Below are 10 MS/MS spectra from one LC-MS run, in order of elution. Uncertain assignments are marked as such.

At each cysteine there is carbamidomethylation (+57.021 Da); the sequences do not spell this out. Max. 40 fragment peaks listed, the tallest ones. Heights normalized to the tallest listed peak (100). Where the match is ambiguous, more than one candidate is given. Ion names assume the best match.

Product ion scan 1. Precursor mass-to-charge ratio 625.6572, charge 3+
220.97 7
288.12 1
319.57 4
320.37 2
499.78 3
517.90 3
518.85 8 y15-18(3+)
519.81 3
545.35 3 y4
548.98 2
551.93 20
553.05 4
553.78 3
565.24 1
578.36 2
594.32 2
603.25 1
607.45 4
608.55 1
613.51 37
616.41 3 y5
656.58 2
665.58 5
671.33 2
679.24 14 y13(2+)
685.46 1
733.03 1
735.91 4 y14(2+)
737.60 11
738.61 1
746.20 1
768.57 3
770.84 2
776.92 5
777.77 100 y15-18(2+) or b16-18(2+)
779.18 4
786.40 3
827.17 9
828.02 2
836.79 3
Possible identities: {"DSTTIVEGAGEKAAIEQR": "strong"}
Modifications: none
Molecular formula: C77H131N23O31
Precursor mass error: +6.2 ppm
Bond coverage: 4 of 17

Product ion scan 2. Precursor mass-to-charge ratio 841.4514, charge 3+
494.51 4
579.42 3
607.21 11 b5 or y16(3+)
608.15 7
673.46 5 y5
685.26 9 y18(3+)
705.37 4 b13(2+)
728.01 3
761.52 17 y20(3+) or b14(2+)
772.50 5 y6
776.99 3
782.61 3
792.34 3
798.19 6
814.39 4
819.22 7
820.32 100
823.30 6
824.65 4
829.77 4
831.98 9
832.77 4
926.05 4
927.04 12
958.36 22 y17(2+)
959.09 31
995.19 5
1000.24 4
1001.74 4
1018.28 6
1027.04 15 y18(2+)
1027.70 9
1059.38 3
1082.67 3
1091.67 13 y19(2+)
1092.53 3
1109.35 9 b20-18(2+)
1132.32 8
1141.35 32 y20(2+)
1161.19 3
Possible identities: {"IQVEHPVTEM(+15.99)ATGIDIVKEQLR": "strong"}
Modifications: oxidation on M10
Molecular formula: C109H184N30O36S
Precursor mass error: +4.5 ppm
Bond coverage: 7 of 21

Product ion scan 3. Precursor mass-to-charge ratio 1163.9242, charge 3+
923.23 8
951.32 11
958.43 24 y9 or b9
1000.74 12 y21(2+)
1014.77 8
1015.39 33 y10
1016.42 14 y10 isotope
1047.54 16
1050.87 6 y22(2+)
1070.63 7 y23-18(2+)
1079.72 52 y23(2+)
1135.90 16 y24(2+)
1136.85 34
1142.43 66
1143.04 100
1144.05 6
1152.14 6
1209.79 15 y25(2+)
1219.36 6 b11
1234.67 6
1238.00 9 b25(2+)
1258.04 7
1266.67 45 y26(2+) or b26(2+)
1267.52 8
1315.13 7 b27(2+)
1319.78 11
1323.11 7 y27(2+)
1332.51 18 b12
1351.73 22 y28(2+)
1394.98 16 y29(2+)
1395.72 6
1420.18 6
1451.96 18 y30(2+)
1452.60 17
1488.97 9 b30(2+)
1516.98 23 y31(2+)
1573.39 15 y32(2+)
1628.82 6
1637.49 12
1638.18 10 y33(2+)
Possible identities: {"SKELENSGINFIGTGVSGGEEGALKGPSIM(+15.99)PGGQR": "very strong"}
Modifications: oxidation on M30
Molecular formula: C147H241N43O53S
Precursor mass error: +8.7 ppm
Bond coverage: 15 of 34

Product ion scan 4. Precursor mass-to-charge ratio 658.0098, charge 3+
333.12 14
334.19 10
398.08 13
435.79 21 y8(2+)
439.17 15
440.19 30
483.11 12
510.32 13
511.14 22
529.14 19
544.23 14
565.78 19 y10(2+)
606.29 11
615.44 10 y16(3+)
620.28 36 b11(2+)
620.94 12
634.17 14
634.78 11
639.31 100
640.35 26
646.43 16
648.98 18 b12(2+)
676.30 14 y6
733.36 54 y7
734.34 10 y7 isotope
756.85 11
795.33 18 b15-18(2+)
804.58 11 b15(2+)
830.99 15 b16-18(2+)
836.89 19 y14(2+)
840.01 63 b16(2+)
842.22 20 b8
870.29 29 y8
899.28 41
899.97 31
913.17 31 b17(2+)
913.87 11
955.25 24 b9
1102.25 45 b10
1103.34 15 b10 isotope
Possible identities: {"AGGNHYLELFHGPTIAFK": "very strong"}
Modifications: none
Molecular formula: C93H134N24O24
Precursor mass error: +3.7 ppm
Bond coverage: 10 of 17

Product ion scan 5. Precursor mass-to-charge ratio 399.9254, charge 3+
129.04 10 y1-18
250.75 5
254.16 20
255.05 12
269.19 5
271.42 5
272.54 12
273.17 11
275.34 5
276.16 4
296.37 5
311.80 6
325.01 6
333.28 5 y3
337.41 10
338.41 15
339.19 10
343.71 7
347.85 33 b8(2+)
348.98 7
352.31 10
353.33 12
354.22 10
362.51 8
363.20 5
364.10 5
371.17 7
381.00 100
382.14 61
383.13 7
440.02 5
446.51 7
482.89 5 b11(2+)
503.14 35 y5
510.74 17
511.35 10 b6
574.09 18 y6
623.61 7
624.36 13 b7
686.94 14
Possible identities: {"AAAALIIAGLVSK": "strong"}
Modifications: none
Molecular formula: C55H100N14O15
Precursor mass error: +4.3 ppm
Bond coverage: 5 of 12

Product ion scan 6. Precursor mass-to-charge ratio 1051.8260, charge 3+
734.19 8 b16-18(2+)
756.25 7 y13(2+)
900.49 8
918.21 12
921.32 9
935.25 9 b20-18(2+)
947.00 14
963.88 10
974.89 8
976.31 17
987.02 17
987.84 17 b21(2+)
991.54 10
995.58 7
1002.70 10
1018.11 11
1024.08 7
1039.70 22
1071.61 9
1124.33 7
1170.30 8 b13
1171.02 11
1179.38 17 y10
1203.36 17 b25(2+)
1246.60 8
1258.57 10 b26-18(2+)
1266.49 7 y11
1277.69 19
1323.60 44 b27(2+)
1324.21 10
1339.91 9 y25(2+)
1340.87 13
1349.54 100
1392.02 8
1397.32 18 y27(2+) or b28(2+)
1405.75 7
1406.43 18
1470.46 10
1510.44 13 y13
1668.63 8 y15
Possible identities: {"AM(+15.99)AAGGHAVMLGSMLAGTDESPGEFEIFQGR": "weak", "AMAAGGHAVM(+15.99)LGSMLAGTDESPGEFEIFQGR": "very weak", "AMAAGGHAVMLGSM(+15.99)LAGTDESPGEFEIFQGR": "very weak"}
Localization is not certain.

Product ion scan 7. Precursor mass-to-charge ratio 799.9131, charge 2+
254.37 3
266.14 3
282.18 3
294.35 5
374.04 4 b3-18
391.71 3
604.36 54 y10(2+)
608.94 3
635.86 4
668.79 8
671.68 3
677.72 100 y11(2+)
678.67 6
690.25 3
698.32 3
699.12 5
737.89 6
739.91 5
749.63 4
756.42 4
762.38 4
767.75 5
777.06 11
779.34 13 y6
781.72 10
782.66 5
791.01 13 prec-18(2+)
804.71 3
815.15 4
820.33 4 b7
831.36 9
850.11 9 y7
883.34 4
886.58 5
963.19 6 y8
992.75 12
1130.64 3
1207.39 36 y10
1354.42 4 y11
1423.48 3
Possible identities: {"IMFPM(+15.99)IATLNEFR": "very strong"}
Modifications: oxidation on M5
Molecular formula: C73H115N17O19S2
Precursor mass error: +7.5 ppm
Bond coverage: 5 of 12

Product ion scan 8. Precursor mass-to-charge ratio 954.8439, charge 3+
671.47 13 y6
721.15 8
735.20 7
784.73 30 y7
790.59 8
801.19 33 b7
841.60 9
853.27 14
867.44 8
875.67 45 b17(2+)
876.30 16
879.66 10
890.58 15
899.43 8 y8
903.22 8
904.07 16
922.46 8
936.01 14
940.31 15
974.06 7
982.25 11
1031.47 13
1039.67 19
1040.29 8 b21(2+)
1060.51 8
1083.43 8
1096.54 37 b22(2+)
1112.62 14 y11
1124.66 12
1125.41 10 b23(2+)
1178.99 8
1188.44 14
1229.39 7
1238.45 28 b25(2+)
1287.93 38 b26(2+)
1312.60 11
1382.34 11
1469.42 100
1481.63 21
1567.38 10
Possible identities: {"M(+15.99)HMTGQVPAGNVLIDGIGVGDIGNIVLR": "weak", "MHM(+15.99)TGQVPAGNVLIDGIGVGDIGNIVLR": "weak"}
Localization is not certain.

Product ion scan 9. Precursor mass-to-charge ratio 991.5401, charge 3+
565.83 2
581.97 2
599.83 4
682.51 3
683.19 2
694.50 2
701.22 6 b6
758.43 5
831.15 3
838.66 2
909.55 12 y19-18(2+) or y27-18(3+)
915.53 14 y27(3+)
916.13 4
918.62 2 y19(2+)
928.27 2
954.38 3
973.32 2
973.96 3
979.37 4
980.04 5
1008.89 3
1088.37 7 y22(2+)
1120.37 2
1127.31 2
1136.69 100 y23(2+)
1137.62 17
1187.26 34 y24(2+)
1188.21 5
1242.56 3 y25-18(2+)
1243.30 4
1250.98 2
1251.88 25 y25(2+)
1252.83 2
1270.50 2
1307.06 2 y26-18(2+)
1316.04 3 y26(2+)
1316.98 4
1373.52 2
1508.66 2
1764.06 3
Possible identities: {"EVLEETPPEISADVIDHGIVLTGGGALLK": "strong"}
Modifications: none
Molecular formula: C132H218N32O45
Precursor mass error: +7.8 ppm
Bond coverage: 7 of 28

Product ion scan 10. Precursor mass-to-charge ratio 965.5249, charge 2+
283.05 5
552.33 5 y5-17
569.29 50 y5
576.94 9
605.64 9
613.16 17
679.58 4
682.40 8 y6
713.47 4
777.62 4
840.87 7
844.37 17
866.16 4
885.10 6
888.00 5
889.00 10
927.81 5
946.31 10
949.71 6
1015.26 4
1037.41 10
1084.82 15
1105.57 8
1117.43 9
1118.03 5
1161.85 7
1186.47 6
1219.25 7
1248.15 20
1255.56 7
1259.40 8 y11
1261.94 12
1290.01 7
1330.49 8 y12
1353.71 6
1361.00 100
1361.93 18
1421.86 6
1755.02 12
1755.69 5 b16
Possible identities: {"ILELMAAVDEYIPTPVR": "strong"}
Modifications: none
Molecular formula: C88H144N20O26S
Precursor mass error: +3.7 ppm
Bond coverage: 5 of 16

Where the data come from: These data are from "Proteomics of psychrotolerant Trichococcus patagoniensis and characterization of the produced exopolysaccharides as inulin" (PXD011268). The sample was prepared from Trichococcus patagoniensis. Conditions of this sample: strain: DSM 18806T; material: cells; treatment: growth at 30 °C; extract: French press lysate, in-gel tryptic digest; fraction: gel slice b. Enzymatic digestion was performed using trypsin. Acquisition: CID on LTQ Orbitrap. Fragment m/z values are accurate only to about 0.5.